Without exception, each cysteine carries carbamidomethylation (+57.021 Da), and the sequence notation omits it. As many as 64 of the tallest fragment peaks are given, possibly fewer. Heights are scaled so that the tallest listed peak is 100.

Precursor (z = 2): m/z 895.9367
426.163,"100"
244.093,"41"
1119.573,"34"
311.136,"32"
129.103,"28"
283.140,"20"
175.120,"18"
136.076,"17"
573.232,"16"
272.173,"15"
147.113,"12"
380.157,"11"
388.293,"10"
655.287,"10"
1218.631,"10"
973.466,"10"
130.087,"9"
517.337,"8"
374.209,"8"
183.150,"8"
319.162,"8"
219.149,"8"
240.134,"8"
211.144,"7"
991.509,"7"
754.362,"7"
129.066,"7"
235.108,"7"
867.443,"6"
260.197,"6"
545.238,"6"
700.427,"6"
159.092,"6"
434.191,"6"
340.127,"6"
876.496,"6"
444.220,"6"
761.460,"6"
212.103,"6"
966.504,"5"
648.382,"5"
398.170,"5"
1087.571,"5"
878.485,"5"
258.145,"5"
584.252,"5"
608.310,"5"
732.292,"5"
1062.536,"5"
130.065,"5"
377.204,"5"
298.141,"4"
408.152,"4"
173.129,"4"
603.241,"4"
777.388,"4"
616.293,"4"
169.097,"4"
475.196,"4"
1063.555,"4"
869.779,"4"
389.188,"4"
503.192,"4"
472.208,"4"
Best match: [Gln->pyro-Glu]-QAGADFVGADDLMEKIK [0.99]
Elemental formula: C78H123N19O27S
Monoisotopic mass: 1789.8557 Da
Cleavages seen: 12 of 16
Protein: Large ribosomal subunit protein uL1 (rplA, A0A0K2G9K8)
Taxon: Nitrospira moscoviensis
Measured neutral mass: 1789.859 Da
Residues the ladder does not order: Q1-A4, G8-A9
Fragment matches:
  426.163 b5
  244.093 int GAD
  1119.573 y10
  311.136 b4
  129.103 y1-H2O
  283.140 a4
  573.232 b6
  147.113 y1
  388.293 y3
  1218.631 y11
  130.087 y1-NH3
  517.337 y4
  240.134 int EK-H2O
  991.509 y8
  129.066 int AG
  260.197 y2
  545.238 a6
  876.496 y7
  761.460 y6
  212.103 a3
  648.382 y5
  398.170 a5
  258.145 int EK
  408.152 b5-H2O
  389.188 int MEK

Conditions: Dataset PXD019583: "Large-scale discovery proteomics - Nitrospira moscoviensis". Taxonomy: Nitrospira moscoviensis. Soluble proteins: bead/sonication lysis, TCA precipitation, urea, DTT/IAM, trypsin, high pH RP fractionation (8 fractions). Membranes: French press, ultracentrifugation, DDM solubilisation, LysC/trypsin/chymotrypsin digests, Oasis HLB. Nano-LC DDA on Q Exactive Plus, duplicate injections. Sample conditions: strain: M-1; genome: NZ_CP011801.1; material: cells; medium: NOB mineral salts medium with nitrite; setting: membrane bioreactor, steady state; extract: membrane protein fraction (DDM solubilised). The digest was prepared with trypsin.